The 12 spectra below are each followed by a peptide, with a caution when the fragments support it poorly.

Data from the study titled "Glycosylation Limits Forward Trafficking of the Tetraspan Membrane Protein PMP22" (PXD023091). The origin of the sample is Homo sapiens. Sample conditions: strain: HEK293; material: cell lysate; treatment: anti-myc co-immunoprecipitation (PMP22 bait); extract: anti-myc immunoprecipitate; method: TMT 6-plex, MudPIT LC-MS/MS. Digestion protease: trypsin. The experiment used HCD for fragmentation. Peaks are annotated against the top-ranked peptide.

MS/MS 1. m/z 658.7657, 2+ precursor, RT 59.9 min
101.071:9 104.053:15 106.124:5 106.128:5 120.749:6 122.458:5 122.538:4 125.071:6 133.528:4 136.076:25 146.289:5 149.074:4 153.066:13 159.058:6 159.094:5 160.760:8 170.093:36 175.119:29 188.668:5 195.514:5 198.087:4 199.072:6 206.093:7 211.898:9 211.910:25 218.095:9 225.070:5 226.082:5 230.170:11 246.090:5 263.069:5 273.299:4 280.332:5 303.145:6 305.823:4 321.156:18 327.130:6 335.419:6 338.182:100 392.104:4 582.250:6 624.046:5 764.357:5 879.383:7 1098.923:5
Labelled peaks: none made
Ranking: unidentified
Observed mass: 1315.517 Da

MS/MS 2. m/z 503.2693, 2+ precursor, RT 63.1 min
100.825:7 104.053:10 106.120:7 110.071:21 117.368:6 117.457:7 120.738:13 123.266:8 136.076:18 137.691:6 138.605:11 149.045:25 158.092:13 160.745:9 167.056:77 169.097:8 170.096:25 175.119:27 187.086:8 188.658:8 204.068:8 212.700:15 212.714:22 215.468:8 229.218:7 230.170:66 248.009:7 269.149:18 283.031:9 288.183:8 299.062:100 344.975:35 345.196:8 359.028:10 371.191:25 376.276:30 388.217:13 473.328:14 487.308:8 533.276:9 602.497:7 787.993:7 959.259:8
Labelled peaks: none made
Ranking: no confident match
Observed mass: 1004.524 Da

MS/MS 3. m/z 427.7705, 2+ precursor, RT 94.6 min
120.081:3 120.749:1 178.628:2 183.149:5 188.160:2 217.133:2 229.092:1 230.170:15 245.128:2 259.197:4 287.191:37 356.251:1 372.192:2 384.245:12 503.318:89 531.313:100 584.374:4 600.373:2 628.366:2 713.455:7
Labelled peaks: none made
Ranking: no peptide assigned
Observed mass: 853.526 Da

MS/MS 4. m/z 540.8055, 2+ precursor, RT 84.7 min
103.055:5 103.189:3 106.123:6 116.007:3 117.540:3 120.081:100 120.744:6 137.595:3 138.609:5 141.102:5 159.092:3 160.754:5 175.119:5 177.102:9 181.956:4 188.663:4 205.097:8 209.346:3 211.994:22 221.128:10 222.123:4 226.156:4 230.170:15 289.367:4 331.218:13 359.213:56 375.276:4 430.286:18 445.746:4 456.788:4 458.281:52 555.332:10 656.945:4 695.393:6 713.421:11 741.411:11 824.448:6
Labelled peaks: none made
Ranking: no confident match
Observed mass: 1079.596 Da

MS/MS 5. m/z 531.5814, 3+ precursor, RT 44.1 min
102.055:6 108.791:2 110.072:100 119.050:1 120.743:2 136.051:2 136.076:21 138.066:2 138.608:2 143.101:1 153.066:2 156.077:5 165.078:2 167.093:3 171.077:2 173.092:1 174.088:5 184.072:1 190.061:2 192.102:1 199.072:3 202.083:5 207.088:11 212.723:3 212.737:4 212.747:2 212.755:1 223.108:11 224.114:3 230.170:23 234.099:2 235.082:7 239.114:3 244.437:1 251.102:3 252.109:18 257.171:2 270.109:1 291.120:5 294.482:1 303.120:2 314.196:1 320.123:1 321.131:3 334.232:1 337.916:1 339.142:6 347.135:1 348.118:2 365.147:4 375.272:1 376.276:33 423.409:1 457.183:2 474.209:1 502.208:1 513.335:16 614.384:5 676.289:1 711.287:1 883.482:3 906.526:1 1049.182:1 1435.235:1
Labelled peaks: none made
Ranking: no reliable match
Observed mass: 1591.722 Da

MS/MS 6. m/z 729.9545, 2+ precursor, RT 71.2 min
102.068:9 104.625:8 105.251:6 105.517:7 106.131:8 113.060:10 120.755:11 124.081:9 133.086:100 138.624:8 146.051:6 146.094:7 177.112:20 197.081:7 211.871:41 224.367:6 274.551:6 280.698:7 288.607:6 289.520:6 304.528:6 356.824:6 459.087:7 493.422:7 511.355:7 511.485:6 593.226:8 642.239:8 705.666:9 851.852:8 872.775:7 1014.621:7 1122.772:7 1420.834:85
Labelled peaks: none made
Ranking: unidentified
Observed mass: 1457.894 Da

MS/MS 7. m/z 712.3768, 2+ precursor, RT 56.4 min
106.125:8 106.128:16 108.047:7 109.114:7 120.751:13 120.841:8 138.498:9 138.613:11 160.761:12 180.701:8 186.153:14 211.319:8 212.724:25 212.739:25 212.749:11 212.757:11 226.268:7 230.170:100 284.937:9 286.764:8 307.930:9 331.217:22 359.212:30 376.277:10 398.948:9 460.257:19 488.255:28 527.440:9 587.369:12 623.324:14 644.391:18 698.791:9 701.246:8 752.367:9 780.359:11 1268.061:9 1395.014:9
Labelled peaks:
y1 +K[+229.1629] 376.28
y3 +PN 587.37
y4 +G 644.39
b1 +[+229.1629]-E 359.21
b2 +E 488.26
b4 +YE 780.36
a1 331.22
a2 460.26
a3 623.32
a4 752.37
whole tag 230.17
Ranking:
1. [+229.1629]-EEYEGPNK[+229.1629] - favoured, 75%
2. something else - outside chance, 25%
Observed mass: 1422.739 Da

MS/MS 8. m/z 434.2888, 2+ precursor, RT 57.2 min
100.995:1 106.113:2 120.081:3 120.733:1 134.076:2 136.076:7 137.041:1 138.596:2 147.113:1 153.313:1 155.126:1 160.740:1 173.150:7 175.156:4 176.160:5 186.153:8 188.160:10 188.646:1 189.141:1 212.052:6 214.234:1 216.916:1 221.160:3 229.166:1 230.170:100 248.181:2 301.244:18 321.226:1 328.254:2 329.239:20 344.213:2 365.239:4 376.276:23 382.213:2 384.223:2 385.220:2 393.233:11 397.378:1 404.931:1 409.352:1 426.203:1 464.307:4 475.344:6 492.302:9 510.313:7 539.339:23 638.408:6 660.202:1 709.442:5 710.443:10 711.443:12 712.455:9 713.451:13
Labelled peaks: none made
Ranking: unassigned
Observed mass: 866.563 Da

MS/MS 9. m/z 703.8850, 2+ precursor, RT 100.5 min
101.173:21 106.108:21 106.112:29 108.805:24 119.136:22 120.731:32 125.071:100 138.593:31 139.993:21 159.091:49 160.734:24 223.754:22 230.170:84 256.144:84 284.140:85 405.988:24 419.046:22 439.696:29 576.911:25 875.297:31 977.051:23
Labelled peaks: none made
Ranking: no reliable match
Observed mass: 1405.755 Da

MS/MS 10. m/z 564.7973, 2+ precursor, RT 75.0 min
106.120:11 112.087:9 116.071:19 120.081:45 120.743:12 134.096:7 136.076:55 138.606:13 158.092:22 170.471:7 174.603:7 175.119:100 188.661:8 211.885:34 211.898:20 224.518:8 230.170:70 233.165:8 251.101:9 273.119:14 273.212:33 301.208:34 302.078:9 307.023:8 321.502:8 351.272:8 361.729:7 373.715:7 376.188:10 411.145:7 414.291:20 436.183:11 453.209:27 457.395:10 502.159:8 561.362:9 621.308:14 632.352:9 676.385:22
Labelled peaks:
y1 +R 175.12
y3 +YD 453.21
b1 +[+229.1629]-A 301.21
b2 +L 414.29
b3 +F 561.36
b4 +D 676.39
y1-NH3 158.09
y2-NH3 273.12
y3-NH3 436.18
a1 273.21
internal-LFD 376.19
imm(R-NH3) 112.09
imm(F) 120.08
imm(Y) 136.08
whole tag 230.17
Ranking:
1. [+229.1629]-ALFDYDR - uncertain, 60%
2. something else - uncertain, 40%
Observed mass: 1127.580 Da

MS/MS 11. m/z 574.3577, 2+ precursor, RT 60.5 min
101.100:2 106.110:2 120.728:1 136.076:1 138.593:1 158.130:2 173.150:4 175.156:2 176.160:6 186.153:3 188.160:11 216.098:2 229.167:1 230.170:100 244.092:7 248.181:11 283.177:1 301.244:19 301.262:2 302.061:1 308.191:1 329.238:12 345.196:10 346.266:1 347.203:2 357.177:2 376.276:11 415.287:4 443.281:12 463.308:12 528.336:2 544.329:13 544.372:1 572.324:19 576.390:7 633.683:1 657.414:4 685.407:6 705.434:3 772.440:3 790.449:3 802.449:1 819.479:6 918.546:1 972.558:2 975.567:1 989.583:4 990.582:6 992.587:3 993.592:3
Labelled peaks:
y1 +K[+229.1629] 376.28
y2 +S 463.31
y3 +L 576.39
b1 +[+229.1629]-D 345.20
b4 +AVG 572.32
b5 +L 685.41
b6 +S 772.44
a4 544.33
a5 657.41
whole tag 230.17
Ranking:
1. [+229.1629]-DAVGLSK[+229.1629] - outside chance, 20%
2. [+229.1629]-VDAVASK[+229.1629] - outside chance, 10%
3. something else - favoured, 70%
The fragments do not clearly separate these candidates.
Observed mass: 1146.701 Da

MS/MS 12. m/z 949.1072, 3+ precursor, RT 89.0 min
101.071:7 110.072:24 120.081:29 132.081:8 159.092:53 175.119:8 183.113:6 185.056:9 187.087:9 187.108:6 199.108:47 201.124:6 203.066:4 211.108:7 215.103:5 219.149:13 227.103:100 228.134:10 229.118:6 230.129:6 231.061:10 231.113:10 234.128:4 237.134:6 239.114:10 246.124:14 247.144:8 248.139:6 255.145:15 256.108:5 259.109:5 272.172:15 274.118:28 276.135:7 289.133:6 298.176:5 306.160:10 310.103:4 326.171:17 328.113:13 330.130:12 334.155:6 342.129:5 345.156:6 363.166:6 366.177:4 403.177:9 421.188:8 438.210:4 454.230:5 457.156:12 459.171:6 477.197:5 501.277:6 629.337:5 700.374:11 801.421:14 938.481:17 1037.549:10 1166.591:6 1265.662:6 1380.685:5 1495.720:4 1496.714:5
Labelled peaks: none made
Ranking: not identified
Observed mass: 2844.300 Da